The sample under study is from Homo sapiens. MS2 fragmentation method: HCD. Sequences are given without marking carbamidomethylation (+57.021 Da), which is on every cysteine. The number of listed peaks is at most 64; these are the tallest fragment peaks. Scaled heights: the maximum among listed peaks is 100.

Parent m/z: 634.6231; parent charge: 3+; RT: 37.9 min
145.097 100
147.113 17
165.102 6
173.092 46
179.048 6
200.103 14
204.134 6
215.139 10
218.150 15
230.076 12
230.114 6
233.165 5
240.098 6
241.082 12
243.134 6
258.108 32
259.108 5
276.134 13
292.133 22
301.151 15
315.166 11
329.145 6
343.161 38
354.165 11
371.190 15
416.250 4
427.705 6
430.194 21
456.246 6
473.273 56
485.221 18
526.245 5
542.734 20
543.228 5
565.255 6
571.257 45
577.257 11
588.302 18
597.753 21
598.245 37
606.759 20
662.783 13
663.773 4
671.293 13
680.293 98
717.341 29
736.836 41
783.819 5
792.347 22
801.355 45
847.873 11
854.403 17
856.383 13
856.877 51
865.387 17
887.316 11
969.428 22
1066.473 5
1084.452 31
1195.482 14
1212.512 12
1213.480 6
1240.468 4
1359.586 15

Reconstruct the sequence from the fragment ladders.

The 3+ precursor ion, m/z 634.6231, has neutral mass 1900.847 Da.

The y series is read from the C-terminus and starts from water plus a proton (19.018):
y1 147.113: +128.095 = K
y2 218.150: +71.037 = A
y4 416.250: +198.100 = a gap consistent with P + T
y5 473.273: +57.023 = G
y6 588.302: +115.029 = D
y7 717.341: +129.039 = E
y8 854.403: +137.062 = H
y9 969.428: +115.025 = possibly D
y10 1084.452: +115.024 = D
y11 1212.512: +128.060 = Q
y12 1359.586: +147.074 = F
MH+ minus the last y ion: 542.27 = a stretch that the mass alone does not identify

b series, reading in from the N-terminus, initial value a proton (1.007):
b2 173.092: +172.085 = a gap consistent with A + T
b3 301.151: +128.059 = Q
b4 430.194: +129.043 = E

Between the cleavages of b 430.194 and y 1359.586, by the precursor mass: 113.08 = L/I

That gives (172.085 Da)QELFQD(115.025 Da)HEDG(198.100 Da)AK; these steps do not settle the rest. L stands for leucine or isoleucine, which have the same mass.

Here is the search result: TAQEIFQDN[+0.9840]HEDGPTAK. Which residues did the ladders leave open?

- TA: calculated 172.085, observed 172.085
- N[+0.9840]: calculated 115.027, observed 115.025
- PT: calculated 198.100, observed 198.100
The peptide's calculated mass is 1900.844 Da.

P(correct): 99%
Annotated peaks:
| m/z | ion |
|---|---|
| 145.097 | a2 |
| 147.113 | y1 |
| 173.092 | b2 |
| 200.103 | AQ internal |
| 215.139 | EI-CO internal |
| 218.150 | y2 |
| 230.114 | QE-CO internal |
| 240.098 | QE-H2O internal |
| 243.134 | EI internal |
| 258.108 | QE internal |
| 276.134 | FQ internal |
| 301.151 | b3 |
| 329.145 | AQE internal |
| 371.190 | QEI internal |
| 416.250 | y4 |
| 427.705 | y8 2+ |
| 430.194 | b4 |
| 456.246 | y5-NH3 |
| 473.273 | y5 |
| 485.221 | y9 2+ |
| 526.245 | b5-NH3 |
| 542.734 | y10 2+ |
| 577.257 | y15 3+ |
| 588.302 | y6 |
| 597.753 | y11-H2O 2+ |
| 598.245 | y11-NH3 2+ |
| 606.759 | y11 2+ |
| 671.293 | y12-H2O 2+ |
| 680.293 | y12 2+ |
| 717.341 | y7 |
| 736.836 | y13 2+ |
| 783.819 | b14-NH3 2+ |
| 801.355 | y14 2+ |
| 854.403 | y8 |
| 856.383 | y15-H2O 2+ |
| 856.877 | y15-NH3 2+ |
| 865.387 | y15 2+ |
| 969.428 | y9 |
| 1084.452 | y10 |
| 1195.482 | y11-NH3 |
| 1212.512 | y11 |
| 1359.586 | y12 |